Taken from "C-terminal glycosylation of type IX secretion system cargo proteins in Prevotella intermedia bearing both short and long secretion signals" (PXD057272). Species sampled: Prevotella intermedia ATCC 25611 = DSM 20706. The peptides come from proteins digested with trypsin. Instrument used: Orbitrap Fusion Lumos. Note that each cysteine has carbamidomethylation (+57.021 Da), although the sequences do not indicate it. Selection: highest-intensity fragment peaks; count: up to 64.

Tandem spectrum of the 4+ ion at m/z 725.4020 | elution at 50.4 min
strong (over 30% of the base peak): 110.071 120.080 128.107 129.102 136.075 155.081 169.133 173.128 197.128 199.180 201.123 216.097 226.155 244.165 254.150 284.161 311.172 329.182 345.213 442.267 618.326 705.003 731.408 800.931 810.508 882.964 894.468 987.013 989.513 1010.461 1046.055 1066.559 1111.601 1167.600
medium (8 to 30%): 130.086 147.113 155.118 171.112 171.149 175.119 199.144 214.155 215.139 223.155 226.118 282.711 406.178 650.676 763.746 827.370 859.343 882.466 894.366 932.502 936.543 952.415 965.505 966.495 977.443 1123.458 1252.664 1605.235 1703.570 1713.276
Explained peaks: 120.080 [Imm-F], 129.102 [y1-H2O], 130.086 [y1-NH3], 136.075 [Imm-Y], 147.113 [y1], 173.128 [a2], 201.123 [b2], 226.155 [y2-H2O], 244.165 [y2], 254.150 [GPV internal], 311.172 [b3-H2O], 329.182 [b3], 442.267 [b4], 800.931 [y14^2], 810.508 [y7], 882.466 [y15^2], 882.964 [y15^2 iso1], 989.513 [y17^2], 1046.055 [y18^2], 1111.601 [y10]
Match: ISQIIGPVIDVYFDVKGEDPEKVLPK
Confidence: 90%
Other possibilities: nothing close
Modifications: none
Calculated mass: 2897.5790 Da
Precursor mass error: -0.0 ppm
Cleavages seen: 11 of 25
Organism: Prevotella intermedia
Observed mass: 2897.579 Da